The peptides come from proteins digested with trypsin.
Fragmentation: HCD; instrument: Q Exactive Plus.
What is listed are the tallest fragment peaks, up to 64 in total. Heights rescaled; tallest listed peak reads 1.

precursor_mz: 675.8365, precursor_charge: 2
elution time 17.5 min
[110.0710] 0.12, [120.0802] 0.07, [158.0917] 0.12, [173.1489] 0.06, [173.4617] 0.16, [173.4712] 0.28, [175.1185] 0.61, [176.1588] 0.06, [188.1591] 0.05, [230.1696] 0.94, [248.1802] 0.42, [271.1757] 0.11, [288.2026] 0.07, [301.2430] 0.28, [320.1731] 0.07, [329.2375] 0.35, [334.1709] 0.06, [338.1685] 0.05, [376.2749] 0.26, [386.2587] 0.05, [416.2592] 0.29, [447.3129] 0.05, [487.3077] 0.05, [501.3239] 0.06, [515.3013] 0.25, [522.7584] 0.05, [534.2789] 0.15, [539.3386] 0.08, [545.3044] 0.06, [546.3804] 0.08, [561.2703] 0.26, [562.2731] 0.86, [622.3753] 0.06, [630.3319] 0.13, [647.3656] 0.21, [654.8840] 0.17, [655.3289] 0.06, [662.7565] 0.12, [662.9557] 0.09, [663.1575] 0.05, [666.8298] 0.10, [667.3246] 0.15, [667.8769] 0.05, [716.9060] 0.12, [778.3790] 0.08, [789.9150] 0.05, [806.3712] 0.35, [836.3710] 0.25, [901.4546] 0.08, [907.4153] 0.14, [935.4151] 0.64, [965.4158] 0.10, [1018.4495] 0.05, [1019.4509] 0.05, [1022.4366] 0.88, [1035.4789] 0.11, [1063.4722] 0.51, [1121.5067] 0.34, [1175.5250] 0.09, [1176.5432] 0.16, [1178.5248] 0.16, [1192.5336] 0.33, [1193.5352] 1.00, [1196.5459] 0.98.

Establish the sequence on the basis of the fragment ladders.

Converting the precursor at m/z 675.8365 (2+) to neutral mass gives 1349.658 Da.

The y ladder begins at 19.018 (water plus a proton) and is read from the C-terminus:
y1 175.1185: +156.1007 = R
y2 288.2026: +113.0841 = L/I
y3 416.2592: +128.0566 = Q
y4 545.3044: +129.0452 = E
y6 836.3710: +291.0666 = a gap, perhaps C(+57.02) + M
y7 965.4158: +129.0448 = E
y8 1022.4366: +57.0208 = G
Remaining mass between the last y ion and MH+: 328.23 = V with the terminal +229.16

In the b series, reading runs from the N-terminus and begins at a proton (1.007):
b1 329.2375: +328.2302 = V with the terminal +229.16
b2 386.2587: +57.0212 = G
b3 515.3013: +129.0426 = E
b5 806.3712: +291.0699 = a gap, perhaps C(+57.02) + M
b6 935.4151: +129.0439 = E
b7 1063.4722: +128.0571 = Q
Going from the last b ion to the whole peptide (MH+ minus water): 269.18 = a gap, perhaps L/I + R

These singly charged ions give only part of the sequence: (tmt)-VGE[291.0699]EQLR. Leu and Ile weigh the same, so both are written L.

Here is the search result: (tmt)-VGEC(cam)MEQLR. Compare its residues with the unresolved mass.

The gap of 291.0699 is C(cam)M, calculated 291.071.
Total: 1349.663 Da calculated, 1349.658 Da from the precursor.

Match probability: 0.99
Assigned peaks: 175.12: y1+, 288.20: y2+, 416.26: y3+, 545.30: y4+, 836.37: y6+, 965.42: y7+, 1022.44: y8+, 329.24: b1+, 386.26: b2+, 515.30: b3+, 806.37: b5+, 935.42: b6+, 1063.47: b7+, 158.09: y1-NH3+, 271.18: y2-NH3+, 301.24: a1+, 487.31: a3+, 778.38: a5+, 907.42: a6+, 1035.48: a7+, 666.83: p-H2O++, 667.32: p-NH3++, 230.17: intact tag